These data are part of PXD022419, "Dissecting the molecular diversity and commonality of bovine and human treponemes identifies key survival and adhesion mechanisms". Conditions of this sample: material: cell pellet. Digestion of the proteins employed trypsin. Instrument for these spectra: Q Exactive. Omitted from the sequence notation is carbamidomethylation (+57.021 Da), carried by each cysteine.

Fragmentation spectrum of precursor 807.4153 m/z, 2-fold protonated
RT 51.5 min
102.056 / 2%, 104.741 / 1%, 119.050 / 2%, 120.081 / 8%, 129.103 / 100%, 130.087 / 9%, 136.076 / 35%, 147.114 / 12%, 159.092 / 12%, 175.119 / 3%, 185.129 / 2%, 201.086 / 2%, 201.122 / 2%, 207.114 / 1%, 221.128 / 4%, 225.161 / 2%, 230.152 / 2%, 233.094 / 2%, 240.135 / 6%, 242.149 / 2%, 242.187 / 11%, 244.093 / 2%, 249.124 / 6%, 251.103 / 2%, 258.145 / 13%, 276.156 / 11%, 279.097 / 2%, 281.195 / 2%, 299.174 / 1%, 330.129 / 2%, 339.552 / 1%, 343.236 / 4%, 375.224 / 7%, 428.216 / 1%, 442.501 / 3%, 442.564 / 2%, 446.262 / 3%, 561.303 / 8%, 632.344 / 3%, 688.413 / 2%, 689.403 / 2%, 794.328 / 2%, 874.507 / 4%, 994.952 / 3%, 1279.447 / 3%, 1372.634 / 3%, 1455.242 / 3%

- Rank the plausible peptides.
  LKTFAEEYAWVEK
Probability: 99%

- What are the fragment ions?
  imm. E 102.056
imm. F 120.081
y1-18 129.103
y1-17 130.087
imm. Y 136.076
y1 147.114
imm. W 159.092
int. AE 201.086
int. TF-28 221.128
b2-17 225.161
int. KT 230.152
b2 242.187
int. TF 249.124
y2-18 258.145
y2 276.156
int. AEE 330.129
b3 343.236
y3 375.224
y4 561.303
y5 632.344
y11 1372.634

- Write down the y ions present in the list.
  y1, y2, y3, y4, y5 and y11.